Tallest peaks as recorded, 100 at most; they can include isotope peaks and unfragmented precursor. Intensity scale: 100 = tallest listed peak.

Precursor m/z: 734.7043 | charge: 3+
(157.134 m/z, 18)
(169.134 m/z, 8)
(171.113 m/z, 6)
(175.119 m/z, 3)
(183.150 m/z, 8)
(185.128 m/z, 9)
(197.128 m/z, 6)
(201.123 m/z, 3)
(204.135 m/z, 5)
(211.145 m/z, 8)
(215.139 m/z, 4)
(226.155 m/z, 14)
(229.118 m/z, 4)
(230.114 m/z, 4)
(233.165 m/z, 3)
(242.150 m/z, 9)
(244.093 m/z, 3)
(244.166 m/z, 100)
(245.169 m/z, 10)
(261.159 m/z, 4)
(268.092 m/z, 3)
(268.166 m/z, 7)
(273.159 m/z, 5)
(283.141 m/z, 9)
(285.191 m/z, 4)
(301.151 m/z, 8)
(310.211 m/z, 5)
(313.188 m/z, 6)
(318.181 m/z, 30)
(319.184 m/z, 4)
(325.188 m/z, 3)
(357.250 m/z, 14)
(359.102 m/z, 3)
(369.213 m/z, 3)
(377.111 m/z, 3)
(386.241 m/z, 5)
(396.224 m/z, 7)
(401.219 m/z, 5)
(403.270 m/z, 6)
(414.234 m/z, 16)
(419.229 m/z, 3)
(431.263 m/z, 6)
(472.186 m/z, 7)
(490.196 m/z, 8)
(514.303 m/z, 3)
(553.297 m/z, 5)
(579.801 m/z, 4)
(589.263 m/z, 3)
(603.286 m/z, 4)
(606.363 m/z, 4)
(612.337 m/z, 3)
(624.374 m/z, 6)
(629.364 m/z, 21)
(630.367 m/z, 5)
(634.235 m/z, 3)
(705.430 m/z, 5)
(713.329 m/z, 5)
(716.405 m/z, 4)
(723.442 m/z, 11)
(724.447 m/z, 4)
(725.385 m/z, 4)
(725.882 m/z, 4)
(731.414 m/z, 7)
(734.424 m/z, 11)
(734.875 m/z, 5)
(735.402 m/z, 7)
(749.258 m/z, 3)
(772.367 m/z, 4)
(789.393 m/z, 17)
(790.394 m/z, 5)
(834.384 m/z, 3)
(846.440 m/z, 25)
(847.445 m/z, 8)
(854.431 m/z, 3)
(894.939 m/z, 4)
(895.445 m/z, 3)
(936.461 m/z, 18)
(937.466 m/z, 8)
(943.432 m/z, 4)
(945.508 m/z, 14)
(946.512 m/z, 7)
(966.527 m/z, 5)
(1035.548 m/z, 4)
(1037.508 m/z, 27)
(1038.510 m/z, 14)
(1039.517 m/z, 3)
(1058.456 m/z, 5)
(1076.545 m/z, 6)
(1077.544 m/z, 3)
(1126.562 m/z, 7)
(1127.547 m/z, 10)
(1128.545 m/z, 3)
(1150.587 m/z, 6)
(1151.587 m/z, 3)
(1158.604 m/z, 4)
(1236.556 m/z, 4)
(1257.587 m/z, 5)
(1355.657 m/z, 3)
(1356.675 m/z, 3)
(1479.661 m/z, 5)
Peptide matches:
* AIGATPIVGGEC(cam)MVDC(cam)TLIPK | near certain, 99%
Modified residues: carbamidomethylation on C12 and carbamidomethylation on C16 | Chemical formula: C94H160N24O30S3 | Bonds covered: 13 of 20 | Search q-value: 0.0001 | Protein match: Peptidase A1 domain-containing protein (PSYICH_LOCUS2317, A0A9P0CCU8) | Protein positions: 289-309 | Species: Psylliodes chrysocephalus
Assigned peaks: 244.166 = y2 | 846.440 = y7 | 157.134 = a2 | 936.461 = y17-H2O 2+ | 414.234 = b5 | 226.155 = y2-H2O | 357.250 = y3 | 945.508 = y8 | 723.442 = b8 | 245.169 = y2 isotope | 242.150 = b3 | 185.128 = b2 | 490.196 = internal DC(cam)TL | 183.150 = internal PI-CO | 211.145 = internal PI | 847.445 = y7 isotope | 1126.562 = b12 | 396.224 = b5-H2O | 946.512 = y8 isotope | 731.414 = y6 | 197.128 = internal TL-H2O | 1076.545 = y9 | 624.374 = b7 | 313.188 = b4 | 171.113 = internal IG | 310.211 = internal PIV | 705.430 = b8-H2O | 386.241 = a5 | 1257.587 = b13 | 553.297 = internal PIVGGE | 1479.661 = y13 | 966.527 = b11 | 230.114 = internal GAT | 724.447 = b8 isotope | 606.363 = b7-H2O | 215.139 = internal TL | 894.939 = y16 2+ | 285.191 = a4 | 377.111 = internal DC(cam)T | 895.445 = y16 2+ isotope | 1356.675 = b14 | 244.093 = internal GGE | 359.102 = internal DC(cam)T-H2O | 1077.544 = y9 isotope

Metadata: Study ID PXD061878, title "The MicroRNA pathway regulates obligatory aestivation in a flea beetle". Sample organism: Psylliodes chrysocephalus. Sample conditions: material: whole body, adult females (pool of 4). Digest: trypsin. Fragmentation was carried out by HCD, with Q Exactive as the instrument.